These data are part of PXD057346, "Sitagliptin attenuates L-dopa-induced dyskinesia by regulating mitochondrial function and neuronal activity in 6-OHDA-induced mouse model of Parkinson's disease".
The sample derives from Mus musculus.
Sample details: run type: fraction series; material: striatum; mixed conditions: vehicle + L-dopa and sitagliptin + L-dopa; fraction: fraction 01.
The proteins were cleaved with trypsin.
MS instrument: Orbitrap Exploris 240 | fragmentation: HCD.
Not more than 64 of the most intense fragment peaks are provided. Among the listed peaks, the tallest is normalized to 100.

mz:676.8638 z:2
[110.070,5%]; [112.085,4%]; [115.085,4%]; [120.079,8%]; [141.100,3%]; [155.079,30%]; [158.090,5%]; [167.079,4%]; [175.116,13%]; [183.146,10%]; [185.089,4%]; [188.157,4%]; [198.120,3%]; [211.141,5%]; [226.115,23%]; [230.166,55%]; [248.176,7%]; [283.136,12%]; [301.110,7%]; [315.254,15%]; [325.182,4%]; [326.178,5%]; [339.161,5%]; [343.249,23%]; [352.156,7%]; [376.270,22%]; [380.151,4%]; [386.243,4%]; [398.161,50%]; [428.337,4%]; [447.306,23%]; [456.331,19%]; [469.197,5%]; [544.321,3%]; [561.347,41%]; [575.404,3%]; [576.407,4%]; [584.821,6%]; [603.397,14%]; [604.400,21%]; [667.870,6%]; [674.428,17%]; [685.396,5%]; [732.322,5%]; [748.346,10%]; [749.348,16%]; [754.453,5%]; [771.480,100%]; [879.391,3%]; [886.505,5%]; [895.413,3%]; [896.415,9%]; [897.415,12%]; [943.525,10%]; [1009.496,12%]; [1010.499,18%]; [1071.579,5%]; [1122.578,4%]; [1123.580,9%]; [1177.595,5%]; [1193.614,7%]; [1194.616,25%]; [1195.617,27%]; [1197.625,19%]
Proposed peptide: (+42.01)-AAPGAGDPLNAK(+229.16), near certain, 99%
Modified residues: acetylation on the N-terminus and a TMT 6/10/11-plex tag on K12; Elemental formula: C56[13C]4H98N15[15N]O19; Cleavages seen: 10 of 11; Protein match: Cytochrome c oxidase assembly factor 3 homolog, mitochondrial (Coa3, Q9D2R6); Protein positions: 2-13; Species: Mus musculus
Fragment annotation: 771.48: y5, 230.17: whole tag, 398.16: internal-PGAGD, 561.35: y3, 226.12: internal-APG, 447.31: y2, 376.27: y1, 674.43: y4, 283.14: internal-PGAG, 943.53: y7, 301.11: internal-GAGD, 584.82: y10++, 1071.58: y9, 754.45: y5-NH3, 339.16: b4, 886.51: y6, 325.18: internal-PLN, 185.09: b2, 167.08: b2-H2O, 544.32: y3-NH3